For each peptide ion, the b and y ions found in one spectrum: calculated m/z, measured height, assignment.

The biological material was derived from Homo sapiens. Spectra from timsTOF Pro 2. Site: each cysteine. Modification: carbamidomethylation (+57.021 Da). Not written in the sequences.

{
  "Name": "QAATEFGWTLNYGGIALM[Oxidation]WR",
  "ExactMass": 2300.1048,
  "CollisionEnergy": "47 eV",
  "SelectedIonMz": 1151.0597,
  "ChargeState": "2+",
  "Mz": [372.188, 692.355, 891.400, 919.482, 992.447, 1196.588, 1309.672, 1410.720],
  "relInt": [13, 100, 28, 63, 33, 27, 13, 53],
  "annotation": ["b4", "y5", "b8", "y8", "b9", "y10", "y11", "y12"]
}

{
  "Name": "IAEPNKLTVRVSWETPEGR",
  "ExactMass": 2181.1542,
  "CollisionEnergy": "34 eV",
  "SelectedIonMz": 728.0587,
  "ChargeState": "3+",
  "Mz": [483.785, 525.267, 559.283, 608.807, 653.362, 966.562, 999.524, 1060.506, 1216.607, 1315.675],
  "relInt": [100, 48, 50, 51, 50, 26, 45, 30, 40, 42],
  "annotation": ["b9(2+)", "b5", "y5", "y10(2+)", "b6", "b9", "y17(2+)", "y9", "y10", "y11"]
}

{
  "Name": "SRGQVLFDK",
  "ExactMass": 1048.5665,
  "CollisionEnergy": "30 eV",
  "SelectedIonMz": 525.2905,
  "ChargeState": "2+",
  "Mz": [409.208, 528.289, 641.373, 788.441, 806.441, 903.468],
  "relInt": [43, 43, 84, 69, 100, 75],
  "annotation": ["y3", "b5", "b6", "b7", "y7", "b8"]
}

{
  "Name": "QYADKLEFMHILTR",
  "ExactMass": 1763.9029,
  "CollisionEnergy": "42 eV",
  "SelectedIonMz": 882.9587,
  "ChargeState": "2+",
  "Mz": [292.129, 389.251, 478.193, 502.335, 606.288, 639.394, 719.372, 770.434, 917.503, 995.483, 1046.545, 1126.524, 1159.629, 1287.724, 1473.788, 1489.751],
  "relInt": [40, 24, 9, 27, 49, 24, 100, 45, 9, 24, 18, 18, 44, 19, 71, 37],
  "annotation": ["b2", "y3", "b4", "y4", "b5", "y5", "b6", "y6", "y7", "b8", "y8", "b9", "y9", "y10", "y12", "b12"]
}

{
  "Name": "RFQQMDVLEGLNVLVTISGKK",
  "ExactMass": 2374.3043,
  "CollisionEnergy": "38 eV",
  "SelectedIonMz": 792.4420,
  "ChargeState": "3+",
  "Mz": [317.200, 419.261, 509.761, 560.294, 602.793, 633.393, 732.461, 845.545, 1058.657, 1147.556, 1171.741, 1204.578, 1228.762],
  "relInt": [56, 17, 100, 39, 19, 16, 91, 73, 17, 16, 16, 73, 70],
  "annotation": ["y6(2+)", "y4", "b8(2+)", "b4", "b10(2+)", "y6", "y7", "y8", "y10", "b9", "y11", "b10", "y12"]
}

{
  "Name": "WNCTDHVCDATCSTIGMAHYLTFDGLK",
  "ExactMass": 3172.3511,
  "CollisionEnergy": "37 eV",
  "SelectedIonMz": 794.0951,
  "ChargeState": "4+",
  "Mz": [317.218, 432.245, 793.445, 804.287, 814.294, 957.958, 1050.990, 1093.568, 1164.605, 1352.667],
  "relInt": [35, 53, 11, 86, 66, 54, 62, 100, 27, 58],
  "annotation": ["y3", "y4", "y7", "b13(2+)", "b6", "y17(2+)", "y19(2+)", "y9", "y10", "y12"]
}

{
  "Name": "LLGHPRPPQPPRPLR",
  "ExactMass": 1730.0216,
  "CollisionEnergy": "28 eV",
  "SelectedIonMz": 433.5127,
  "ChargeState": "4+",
  "Mz": [368.235, 385.256, 480.791, 529.317, 541.357, 655.894, 735.462, 960.574, 1057.626],
  "relInt": [31, 32, 74, 100, 49, 17, 6, 21, 19],
  "annotation": ["y6(2+)", "y3", "y8(2+)", "y9(2+)", "y4", "y11(2+)", "y6", "y8", "y9"]
}